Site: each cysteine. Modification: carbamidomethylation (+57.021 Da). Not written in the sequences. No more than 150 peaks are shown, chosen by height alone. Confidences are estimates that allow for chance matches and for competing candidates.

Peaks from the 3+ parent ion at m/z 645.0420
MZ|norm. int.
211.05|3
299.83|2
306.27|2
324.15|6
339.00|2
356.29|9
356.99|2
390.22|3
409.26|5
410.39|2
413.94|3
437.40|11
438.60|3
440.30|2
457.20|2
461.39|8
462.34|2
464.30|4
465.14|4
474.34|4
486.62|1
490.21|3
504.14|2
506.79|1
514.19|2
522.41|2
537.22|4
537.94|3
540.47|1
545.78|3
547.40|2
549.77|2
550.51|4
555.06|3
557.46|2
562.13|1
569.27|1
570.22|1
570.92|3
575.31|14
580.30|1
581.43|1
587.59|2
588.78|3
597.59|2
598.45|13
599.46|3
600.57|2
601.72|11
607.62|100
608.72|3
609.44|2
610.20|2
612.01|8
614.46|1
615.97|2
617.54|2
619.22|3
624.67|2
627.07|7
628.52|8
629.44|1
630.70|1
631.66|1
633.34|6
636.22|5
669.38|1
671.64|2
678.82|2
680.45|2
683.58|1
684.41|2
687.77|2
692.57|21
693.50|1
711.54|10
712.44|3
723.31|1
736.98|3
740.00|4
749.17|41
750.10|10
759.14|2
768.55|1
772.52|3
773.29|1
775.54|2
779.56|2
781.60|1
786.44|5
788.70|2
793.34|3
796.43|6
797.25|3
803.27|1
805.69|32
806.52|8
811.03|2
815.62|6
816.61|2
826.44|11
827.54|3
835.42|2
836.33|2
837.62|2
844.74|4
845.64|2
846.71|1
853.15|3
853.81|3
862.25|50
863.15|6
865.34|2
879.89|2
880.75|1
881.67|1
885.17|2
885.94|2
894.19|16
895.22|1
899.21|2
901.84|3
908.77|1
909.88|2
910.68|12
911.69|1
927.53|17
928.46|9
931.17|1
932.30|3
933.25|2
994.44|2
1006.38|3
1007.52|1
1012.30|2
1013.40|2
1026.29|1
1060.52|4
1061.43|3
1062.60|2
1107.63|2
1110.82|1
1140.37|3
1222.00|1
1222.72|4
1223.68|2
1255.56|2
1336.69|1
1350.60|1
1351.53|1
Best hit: LPLILKDNVTDLHASGVK
Chance of being right: 0.99
Chemical formula: C87H149N23O26; Theoretical neutral mass: 1932.1044 Da; Share of listed intensity explained: 61%; Cleavages seen: 15 of 17; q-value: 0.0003; Species: Oryza sativa; Order not fixed by the main ion series: N8-V9, S15-G16
Peak assignments: 607.62 = y17+++, 862.25 = y16++, 749.17 = y14++, 805.69 = y15++, 692.57 = y13++, 927.53 = y9, 894.19 = b17++, 575.31 = y16+++, 598.45 = y6, 910.68 = y17++, 601.72 = y17-H2O+++ or y17-NH3+++, 826.44 = y8, 437.40 = b4, 711.54 = y7, 356.29 = y7++, 928.46 = y9 iso1, 628.52 = y12++, 612.01 = b11++, 461.39 = y5, 550.51 = b5, 844.74 = b16++, 464.30 = y9++, 1222.72 = b11, 599.46 = y6 iso1, 570.92 = y11++, 736.98 = b13++, 390.22 = y4, 712.44 = y7 iso1, 772.52 = b14++, 827.54 = y8 iso1, 306.27 = b3-H2O, 462.34 = y5 iso1, 1223.68 = b11 iso1

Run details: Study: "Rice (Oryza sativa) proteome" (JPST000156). The sample analysed here came from Oryza sativa. Recorded for this sample: material: undifferentiated cultured cells; extract: tryptic digest. For digestion, trypsin was used. Acquisition was done on LTQ Orbitrap. Expect fragment mass errors of up to 0.5 m/z.